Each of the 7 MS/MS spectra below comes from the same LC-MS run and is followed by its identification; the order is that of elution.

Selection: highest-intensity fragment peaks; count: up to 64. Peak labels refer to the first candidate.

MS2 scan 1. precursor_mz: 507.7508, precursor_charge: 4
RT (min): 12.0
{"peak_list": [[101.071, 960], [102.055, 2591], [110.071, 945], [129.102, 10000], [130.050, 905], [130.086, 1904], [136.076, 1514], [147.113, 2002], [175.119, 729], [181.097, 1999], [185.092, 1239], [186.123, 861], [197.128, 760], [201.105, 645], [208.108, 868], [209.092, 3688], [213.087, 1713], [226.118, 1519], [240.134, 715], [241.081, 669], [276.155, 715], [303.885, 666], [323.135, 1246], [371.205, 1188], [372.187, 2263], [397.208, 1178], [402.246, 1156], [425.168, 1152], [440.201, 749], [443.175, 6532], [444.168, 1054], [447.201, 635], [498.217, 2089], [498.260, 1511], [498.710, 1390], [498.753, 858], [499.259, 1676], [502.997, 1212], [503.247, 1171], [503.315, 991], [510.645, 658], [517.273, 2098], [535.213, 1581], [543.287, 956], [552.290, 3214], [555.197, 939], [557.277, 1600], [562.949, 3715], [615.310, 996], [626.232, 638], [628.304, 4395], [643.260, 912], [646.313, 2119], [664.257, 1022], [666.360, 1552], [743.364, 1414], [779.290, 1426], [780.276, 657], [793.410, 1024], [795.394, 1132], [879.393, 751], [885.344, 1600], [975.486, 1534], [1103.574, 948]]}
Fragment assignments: 147.11: y1 +K; 276.16: y2 +E; 503.32: y4 +VK; 1103.57: y9; 552.29: y9(2+); 795.39: y13(2+); 562.95: y14(3+) +P; 226.12: b2 +QP; 129.10: y1-18; 130.09: y1-17; 543.29: y9-18(2+); 208.11: b2-18; 209.09: b2-17; 323.14: b3-18; 535.21: b5-18; 664.26: b6-18; 779.29: b7-17; 101.07: a1; 503.00: precursor-18(4+); 372.19: internal-ENK; 425.17: internal-PDPD; 102.06: imm. E; 503.25: precursor-18(4+) M+1
ID: QPDPDENKPMEDKVKEK selected as M+1
How sure: 0.90
Modified residues: none; Chemical formula: C85H139N23O32S

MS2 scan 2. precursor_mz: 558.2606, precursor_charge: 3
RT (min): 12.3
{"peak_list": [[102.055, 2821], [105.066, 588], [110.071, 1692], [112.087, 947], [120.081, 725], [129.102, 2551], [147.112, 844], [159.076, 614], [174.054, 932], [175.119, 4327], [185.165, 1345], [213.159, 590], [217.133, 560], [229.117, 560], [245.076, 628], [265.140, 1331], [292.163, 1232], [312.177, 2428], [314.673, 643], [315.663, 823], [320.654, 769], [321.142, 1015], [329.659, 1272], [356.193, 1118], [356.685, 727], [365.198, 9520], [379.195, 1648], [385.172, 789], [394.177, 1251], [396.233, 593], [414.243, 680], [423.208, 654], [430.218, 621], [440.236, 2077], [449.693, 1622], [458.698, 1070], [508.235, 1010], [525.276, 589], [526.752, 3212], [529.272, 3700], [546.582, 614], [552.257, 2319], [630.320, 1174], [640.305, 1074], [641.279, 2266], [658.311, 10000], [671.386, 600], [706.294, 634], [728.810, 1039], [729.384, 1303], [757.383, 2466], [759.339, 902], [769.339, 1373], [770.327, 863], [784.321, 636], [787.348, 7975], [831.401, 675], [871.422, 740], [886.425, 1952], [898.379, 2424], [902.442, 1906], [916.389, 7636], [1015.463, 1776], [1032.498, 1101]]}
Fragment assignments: 175.12: y1 +R; 312.18: y2 +H; 440.24: y3 +Q; 787.35: y5 +EW(diox); 394.18: y5(2+); 916.39: y6 +E; 458.70: y6(2+); 414.24: b3 +RKE; 529.27: b4 +D; 265.14: b4(2+); 658.31: b5 +E; 329.66: b5(2+); 757.38: b6 +V; 379.20: b6(2+); 886.43: b7 +E; 1015.46: b8 +E; 508.24: b8(2+); 423.21: y3-17; 321.14: y4-17(2+); 769.34: y5-18; 770.33: y5-17; 385.17: y5-18(2+); 898.38: y6-18; 449.69: y6-18(2+); 396.23: b3-18; 640.31: b5-18; 320.65: b5-18(2+); 630.32: a5; 729.38: a6; 552.26: precursor-18(3+); 229.12: internal-EV; 245.08: internal-ED; 102.06: imm. E; 110.07: imm. H; 112.09: imm. R-17
ID: RKEDEVEEW(diox)QHR
How sure: 0.85
Runners-up: other [0.15]
Modified residues: dioxidation on W9; Chemical formula: C69H105N23O26; Precursor error: -0.1 ppm

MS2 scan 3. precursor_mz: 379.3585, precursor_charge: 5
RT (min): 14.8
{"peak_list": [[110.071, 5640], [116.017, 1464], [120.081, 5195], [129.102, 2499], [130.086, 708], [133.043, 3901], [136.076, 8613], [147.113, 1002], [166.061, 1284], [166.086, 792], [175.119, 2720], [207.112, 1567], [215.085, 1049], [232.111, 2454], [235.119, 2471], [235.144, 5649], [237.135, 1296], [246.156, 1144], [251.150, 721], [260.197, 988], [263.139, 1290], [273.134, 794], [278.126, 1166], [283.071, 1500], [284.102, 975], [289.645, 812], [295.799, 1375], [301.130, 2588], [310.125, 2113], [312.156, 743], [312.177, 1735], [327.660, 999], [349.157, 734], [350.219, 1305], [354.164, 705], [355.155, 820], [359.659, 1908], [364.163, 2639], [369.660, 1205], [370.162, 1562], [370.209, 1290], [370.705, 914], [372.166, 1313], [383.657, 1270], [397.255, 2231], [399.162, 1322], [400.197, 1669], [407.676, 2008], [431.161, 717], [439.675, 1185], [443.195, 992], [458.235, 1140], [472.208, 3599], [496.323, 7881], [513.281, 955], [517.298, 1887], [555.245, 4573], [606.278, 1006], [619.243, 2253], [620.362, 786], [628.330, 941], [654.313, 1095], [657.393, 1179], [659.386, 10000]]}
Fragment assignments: 175.12: y1 +R; 312.18: y2 +H; 472.21: y3 +C(cam); 619.24: y4 +M(ox); 310.13: y4(2+); 359.66: y5(2+) +V; 439.68: y6(2+) +C(cam); 372.17: b3 +AYH; 606.28: b5 +PH; 383.66: b6(2+) +C(cam); 555.25: y4-64; 278.13: y4-64(2+); 654.31: y5-64; 327.66: y5-64(2+); 407.68: y6-64(2+); 431.16: y6-17(2+); 207.11: a2; 110.07: imm. H; 120.08: imm. F; 133.04: imm. C(cam); 136.08: imm. Y
ID: AYHPHC(cam)FTC(cam)VM(ox)C(cam)HR selected as M+1
How sure: 0.99
Modified residues: carbamidomethylation on C6, carbamidomethylation on C9, oxidation on M11 and carbamidomethylation on C12; Chemical formula: C79H114N26O21S4

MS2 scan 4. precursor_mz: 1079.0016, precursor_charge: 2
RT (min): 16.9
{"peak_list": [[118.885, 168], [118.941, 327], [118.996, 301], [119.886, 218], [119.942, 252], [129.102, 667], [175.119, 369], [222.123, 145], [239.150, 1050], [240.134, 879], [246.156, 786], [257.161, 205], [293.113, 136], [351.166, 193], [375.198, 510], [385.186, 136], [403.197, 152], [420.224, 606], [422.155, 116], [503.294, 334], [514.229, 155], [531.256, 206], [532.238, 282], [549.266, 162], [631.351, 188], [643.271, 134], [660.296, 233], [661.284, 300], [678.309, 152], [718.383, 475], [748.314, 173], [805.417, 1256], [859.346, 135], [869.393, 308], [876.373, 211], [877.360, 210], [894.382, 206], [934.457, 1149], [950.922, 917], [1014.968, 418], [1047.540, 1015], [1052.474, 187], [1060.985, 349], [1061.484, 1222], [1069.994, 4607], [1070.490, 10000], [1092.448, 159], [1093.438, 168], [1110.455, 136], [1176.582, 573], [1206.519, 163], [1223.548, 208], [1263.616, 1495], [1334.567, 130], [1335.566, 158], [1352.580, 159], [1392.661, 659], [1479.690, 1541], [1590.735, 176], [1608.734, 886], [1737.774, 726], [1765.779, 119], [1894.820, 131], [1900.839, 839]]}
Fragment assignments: 175.12: y1 +R; 246.16: y2 +A; 375.20: y3 +E; 503.29: y4 +K; 631.35: y5 +Q; 718.38: y6 +S; 805.42: y7 +S; 934.46: y8 +E; 1047.54: y9 +L; 1176.58: y10 +E; 1263.62: y11 +S; 1392.66: y12 +Q(deam); 1479.69: y13 +S; 1608.73: y14 +E; 1737.77: y15 +E; 869.39: y15(2+); 1900.84: y16 +Y; 950.92: y16(2+); 1014.97: y17(2+) +K; 257.16: b2 +QK; 420.22: b3 +Y; 549.27: b4 +E; 678.31: b5 +E; 894.38: b7 +SQ(deam); 1110.46: b9 +SE; 1223.55: b10 +L; 1352.58: b11 +E; 1590.74: y14-18; 239.15: b2-18; 240.13: b2-17; 403.20: b3-17; 531.26: b4-18; 532.24: b4-17; 660.30: b5-18; 661.28: b5-17; 748.31: b6-17; 876.37: b7-18; 877.36: b7-17; 1092.45: b9-18; 1093.44: b9-17; 1206.52: b10-17; 1334.57: b11-18; 1335.57: b11-17; 1765.78: b15-17; 1894.82: b16-17; 1069.99: precursor-18(2+); 1070.49: precursor-17(2+); 293.11: internal-YE; 422.16: internal-YEE
ID: QKYEESQ(deam)SELESSQKEAR
How sure: 0.99
Modified residues: deamidation on Q7; Chemical formula: C88H141N25O38; Precursor error: +0.8 ppm

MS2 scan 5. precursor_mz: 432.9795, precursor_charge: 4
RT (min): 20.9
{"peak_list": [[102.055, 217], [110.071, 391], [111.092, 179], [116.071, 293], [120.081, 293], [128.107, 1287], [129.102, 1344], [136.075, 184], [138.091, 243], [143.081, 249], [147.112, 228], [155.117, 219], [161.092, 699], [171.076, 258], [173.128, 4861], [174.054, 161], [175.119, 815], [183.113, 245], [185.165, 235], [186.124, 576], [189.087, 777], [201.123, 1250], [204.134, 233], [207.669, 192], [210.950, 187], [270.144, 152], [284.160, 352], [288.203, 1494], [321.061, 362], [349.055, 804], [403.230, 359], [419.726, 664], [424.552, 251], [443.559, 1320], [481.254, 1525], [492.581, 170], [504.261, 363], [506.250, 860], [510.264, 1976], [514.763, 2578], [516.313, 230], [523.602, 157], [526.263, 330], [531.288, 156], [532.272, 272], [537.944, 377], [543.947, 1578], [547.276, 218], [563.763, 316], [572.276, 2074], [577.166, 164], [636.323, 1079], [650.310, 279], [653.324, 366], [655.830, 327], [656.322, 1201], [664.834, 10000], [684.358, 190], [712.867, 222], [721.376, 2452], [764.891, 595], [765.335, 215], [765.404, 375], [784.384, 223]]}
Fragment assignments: 175.12: y1 +R; 288.20: y2 +L; 419.73: y6(2+); 572.28: y8(2+) +DW(kyn); 636.32: y9(2+) +K; 424.55: y9(3+); 664.83: y10(2+) +G; 443.56: y10(3+); 721.38: y11(2+) +L; 481.25: y11(3+); 764.89: y12(2+) +S; 510.26: y12(3+); 543.95: y13(3+) +T; 201.12: b2 +VT; 514.76: b9(2+); 563.76: y8-17(2+); 655.83: y10-18(2+); 656.32: y10-17(2+); 712.87: y11-17(2+); 183.11: b2-18; 270.14: b3-18; 684.36: b7-17; 506.25: b9-17(2+); 173.13: a2; 161.09: internal-TS-28; 171.08: internal-TS-18; 186.12: internal-GK; 189.09: internal-TS; 110.07: imm. H
ID: VTSLGKDW(kyn)HRPC(cam)LR
How sure: 0.90
Modified residues: oxidation to kynurenine on W8 and carbamidomethylation on C12; Chemical formula: C74H121N25O21S; Precursor error: -0.0 ppm

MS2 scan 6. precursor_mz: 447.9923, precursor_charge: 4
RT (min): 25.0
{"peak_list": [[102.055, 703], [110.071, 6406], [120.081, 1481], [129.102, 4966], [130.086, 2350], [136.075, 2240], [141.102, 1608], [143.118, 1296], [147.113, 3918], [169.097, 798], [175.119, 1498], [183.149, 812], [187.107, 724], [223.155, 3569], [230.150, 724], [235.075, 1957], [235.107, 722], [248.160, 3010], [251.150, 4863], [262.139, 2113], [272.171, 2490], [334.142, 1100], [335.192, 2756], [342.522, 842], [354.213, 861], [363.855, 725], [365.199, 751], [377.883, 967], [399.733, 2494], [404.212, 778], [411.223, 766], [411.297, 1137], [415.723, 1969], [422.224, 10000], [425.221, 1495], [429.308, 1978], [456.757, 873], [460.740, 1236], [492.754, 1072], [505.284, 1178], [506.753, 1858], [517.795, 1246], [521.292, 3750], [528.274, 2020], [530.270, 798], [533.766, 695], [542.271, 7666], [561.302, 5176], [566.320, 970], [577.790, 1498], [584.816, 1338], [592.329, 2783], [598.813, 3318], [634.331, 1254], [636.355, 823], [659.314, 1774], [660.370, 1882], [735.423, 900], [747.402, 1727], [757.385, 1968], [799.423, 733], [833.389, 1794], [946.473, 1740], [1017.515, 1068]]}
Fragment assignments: 147.11: y1 +K; 248.16: y2 +T; 335.19: y3 +S; 422.22: y4 +S; 521.29: y5 +V; 592.33: y6 +A; 251.15: b2 +HL; 425.22: b7(2+); 506.75: b8(2+) +Y; 542.27: b9(2+) +A; 598.81: b10(2+) +L; 634.33: b11(2+) +A; 129.10: y1-18; 130.09: y1-17; 230.15: y2-18; 404.21: y4-18; 223.16: a2; 169.10: internal-VS-18; 187.11: internal-VS; 235.11: internal-AY; 110.07: imm. H; 120.08: imm. F; 136.08: imm. Y
ID: HLFKDHAYALAVSSTK selected as M+1
How sure: 0.99
Modified residues: none; Chemical formula: C82H126N22O23

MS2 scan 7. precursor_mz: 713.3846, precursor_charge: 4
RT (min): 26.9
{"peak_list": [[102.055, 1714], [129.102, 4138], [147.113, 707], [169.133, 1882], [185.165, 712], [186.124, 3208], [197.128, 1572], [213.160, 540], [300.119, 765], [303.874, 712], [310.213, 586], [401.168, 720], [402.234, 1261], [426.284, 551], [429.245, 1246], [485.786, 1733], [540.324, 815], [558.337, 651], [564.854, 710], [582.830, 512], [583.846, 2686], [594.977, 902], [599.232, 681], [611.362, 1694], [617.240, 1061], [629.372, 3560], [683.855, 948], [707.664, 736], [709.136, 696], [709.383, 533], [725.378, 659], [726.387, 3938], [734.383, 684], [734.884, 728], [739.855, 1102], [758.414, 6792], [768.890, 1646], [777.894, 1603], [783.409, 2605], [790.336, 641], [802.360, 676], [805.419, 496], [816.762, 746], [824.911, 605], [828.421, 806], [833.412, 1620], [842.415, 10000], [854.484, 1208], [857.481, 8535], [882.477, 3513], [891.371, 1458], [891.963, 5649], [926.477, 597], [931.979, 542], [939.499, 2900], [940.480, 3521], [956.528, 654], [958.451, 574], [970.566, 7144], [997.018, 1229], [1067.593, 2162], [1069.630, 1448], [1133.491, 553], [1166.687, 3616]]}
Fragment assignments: 147.11: y1 +K; 402.23: y4 +PGT; 558.34: y5 +R; 629.37: y6 +A; 758.41: y7 +E; 857.48: y8 +V; 429.25: y8(2+); 970.57: y9 +L; 485.79: y9(2+); 1069.63: y10 +V; 1166.69: y11 +P; 583.85: y11(2+); 891.96: y17(2+); 594.98: y17(3+); 426.28: b4; 540.32: b5 +N; 611.36: b6 +A; 726.39: b7 +N(deam); 783.41: b8 +G; 882.48: b9 +V; 939.50: b10 +G; 1067.59: b11 +K; 582.83: b12(2+) +P; 683.86: b14(2+) +SD; 734.38: b15(2+) +T; 777.89: b16(2+) +S; 842.42: b17(2+) +E; 940.48: b19(2+) +PV; 997.02: b20(2+) +L; 816.76: b24(3+); 129.10: y1-18; 725.38: b15-18(2+); 768.89: b16-18(2+); 833.41: b17-18(2+); 854.48: a9; 169.13: internal-PV-28; 185.17: internal-VL-28; 186.12: internal-GK; 197.13: internal-PV; 213.16: internal-VL; 300.12: internal-PSD; 310.21: internal-PVL; 401.17: internal-PSDT; 617.24: internal-PSDTSE; 102.06: imm. E; 734.88: b15(2+) M+1
ID: VRAVNAN(deam)GVGKPSDTSEPVLVEARPGTK selected as M+1
How sure: 0.90
Modified residues: deamidation on N7; Chemical formula: C121H205N37O42

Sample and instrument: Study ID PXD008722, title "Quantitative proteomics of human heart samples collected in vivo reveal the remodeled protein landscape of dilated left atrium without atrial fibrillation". The sample was obtained from Homo sapiens. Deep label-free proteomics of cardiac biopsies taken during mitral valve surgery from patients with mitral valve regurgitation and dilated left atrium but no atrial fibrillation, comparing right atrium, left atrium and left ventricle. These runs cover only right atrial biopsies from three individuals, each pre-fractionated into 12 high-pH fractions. Sample conditions: material: right atrium biopsy; clinical group: mitral valve regurgitation; fraction: 5. Digestion enzyme: trypsin. Acquired on Q Exactive with HCD.